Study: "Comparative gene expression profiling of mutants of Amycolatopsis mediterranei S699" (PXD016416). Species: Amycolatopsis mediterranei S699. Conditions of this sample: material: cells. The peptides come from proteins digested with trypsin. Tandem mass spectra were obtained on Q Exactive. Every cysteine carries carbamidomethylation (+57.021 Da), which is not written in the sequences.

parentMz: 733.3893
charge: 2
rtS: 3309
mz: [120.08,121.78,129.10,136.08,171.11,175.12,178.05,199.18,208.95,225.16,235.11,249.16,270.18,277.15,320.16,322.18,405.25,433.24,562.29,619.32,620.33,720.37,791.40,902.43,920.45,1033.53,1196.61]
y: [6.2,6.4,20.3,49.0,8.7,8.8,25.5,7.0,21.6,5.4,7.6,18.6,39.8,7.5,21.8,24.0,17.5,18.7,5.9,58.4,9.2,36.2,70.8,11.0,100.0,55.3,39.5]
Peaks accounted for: 175.12 (y1 +R) | 322.18 (y2 +F) | 619.32 (y5 +PAE) | 720.37 (y6 +T) | 791.40 (y7 +A) | 920.45 (y8 +E) | 1033.53 (y9 +L) | 1196.61 (y10 +Y) | 171.11 (b2 +LG) | 270.18 (b3 +V) | 433.24 (b4 +Y) | 902.43 (y8-H2O) | 405.25 (a4) | 249.16 (internal YL-CO) | 277.15 (internal YL) | 320.16 (internal GVY) | 120.08 (imm(F)) | 136.08 (imm(Y))
Candidate: LGVYLEATPAEFR
How sure: near certain
Other contenders: none close
PTMs: none; Formula: C68H104N16O20; Theoretical neutral mass: 1464.7613 Da; Precursor mass error: +1.9 ppm; Share of listed intensity explained: 84%; Bond coverage: 9 of 12; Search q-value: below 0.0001; Taxon: Amycolatopsis mediterranei